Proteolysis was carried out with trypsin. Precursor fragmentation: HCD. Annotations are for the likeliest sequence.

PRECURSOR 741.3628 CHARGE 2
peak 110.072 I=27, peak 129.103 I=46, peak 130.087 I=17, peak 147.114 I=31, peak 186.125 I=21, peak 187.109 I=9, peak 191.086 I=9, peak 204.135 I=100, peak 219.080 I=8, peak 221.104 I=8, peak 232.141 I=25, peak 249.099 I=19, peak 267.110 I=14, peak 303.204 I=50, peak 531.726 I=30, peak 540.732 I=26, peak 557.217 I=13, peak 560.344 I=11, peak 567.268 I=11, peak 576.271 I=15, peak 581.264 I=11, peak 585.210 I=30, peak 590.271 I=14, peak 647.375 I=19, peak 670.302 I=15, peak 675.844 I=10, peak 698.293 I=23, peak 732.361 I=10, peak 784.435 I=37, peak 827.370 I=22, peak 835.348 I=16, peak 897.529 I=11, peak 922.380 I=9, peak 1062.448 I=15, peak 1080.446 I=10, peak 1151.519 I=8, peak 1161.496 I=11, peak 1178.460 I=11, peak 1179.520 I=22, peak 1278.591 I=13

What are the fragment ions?
147.11 y(1)+ +K, 204.14 y(2)+ +G, 303.20 y(3)+ +V, 560.34 y(6)+ +GTV, 647.38 y(7)+ +S, 784.44 y(8)+ +H, 897.53 y(9)+ +I, 675.84 y(14)++, 219.08 b(2)+ +MS, 585.21 b(6)+, 698.29 b(7)+ +I, 835.35 b(8)+ +H, 922.38 b(9)+ +S, 1080.45 b(11)+ +GT, 540.73 b(11)++, 1179.52 b(12)+ +V, 590.27 b(12)++, 1278.59 b(13)+ +V, 129.10 y(1)-H2O+, 130.09 y(1)-NH3+, 186.13 y(2)-H2O+, 187.11 y(2)-NH3+, 1062.45 b(11)-H2O+, 531.73 b(11)-H2O++, 581.26 b(12)-H2O++, 191.09 a(2)+, 557.22 a(6)+, 670.30 a(7)+, 732.36 p-H2O++, 110.07 imm. H

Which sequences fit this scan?
MSGGDHIHSGTVVGK, 99%

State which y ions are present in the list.
y1, y2, y3, y6, y7, y8, y9 and y14.